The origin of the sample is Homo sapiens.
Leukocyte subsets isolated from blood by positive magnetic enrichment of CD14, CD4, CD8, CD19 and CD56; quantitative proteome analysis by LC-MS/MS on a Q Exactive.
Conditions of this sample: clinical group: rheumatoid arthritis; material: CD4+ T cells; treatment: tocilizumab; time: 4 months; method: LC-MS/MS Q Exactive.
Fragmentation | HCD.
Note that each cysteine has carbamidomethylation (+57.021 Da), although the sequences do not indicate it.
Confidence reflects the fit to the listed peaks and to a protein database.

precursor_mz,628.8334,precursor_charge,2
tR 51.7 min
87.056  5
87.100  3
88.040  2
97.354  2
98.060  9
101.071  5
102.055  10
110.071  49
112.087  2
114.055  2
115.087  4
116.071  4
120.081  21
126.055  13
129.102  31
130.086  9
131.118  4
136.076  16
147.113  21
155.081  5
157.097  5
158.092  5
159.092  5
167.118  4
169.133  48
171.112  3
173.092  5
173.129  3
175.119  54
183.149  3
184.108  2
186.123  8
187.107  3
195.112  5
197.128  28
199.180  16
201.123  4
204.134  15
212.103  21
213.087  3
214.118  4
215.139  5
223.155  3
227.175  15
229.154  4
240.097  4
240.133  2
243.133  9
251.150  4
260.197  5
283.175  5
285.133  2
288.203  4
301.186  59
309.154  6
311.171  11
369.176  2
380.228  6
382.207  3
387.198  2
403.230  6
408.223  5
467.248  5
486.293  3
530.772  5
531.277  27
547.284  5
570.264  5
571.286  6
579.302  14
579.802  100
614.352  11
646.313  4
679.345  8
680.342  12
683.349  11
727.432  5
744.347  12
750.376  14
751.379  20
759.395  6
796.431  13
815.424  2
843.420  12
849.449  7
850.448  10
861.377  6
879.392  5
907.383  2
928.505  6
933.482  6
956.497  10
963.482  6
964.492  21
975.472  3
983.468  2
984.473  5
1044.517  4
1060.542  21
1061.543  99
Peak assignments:
m/z 175.119: y1
m/z 403.230: y3
m/z 679.345: y5
m/z 750.376: y6
m/z 849.449: y7
m/z 963.482: y8
m/z 1060.542: y9
m/z 530.772: y9^2+
m/z 579.302: y10^2+
m/z 197.128: b2
m/z 408.223: b4
m/z 158.092: y1-17
m/z 169.133: a2
m/z 380.228: a4
m/z 309.154: internal-PPN
m/z 311.171: internal-PNV
m/z 382.207: internal-PNVA
m/z 87.056: imm(N)
m/z 88.040: imm(D)
m/z 102.055: imm(E)
m/z 112.087: imm(R-17)
m/z 120.081: imm(F)
First choice: VPPNVAFELDR
Reliability: confident, 99%
Could also be: none close
Theoretical neutral mass: 1255.6561 Da; Precursor mass error: -3.1 ppm; Intensity explained: 25%; Bonds covered: 8 of 10; Source protein: Rho guanine nucleotide exchange factor 1 (ARHGEF1, Q92888); Protein positions: 114-124; Residues whose order the peaks leave open: F7-E8, L9-D10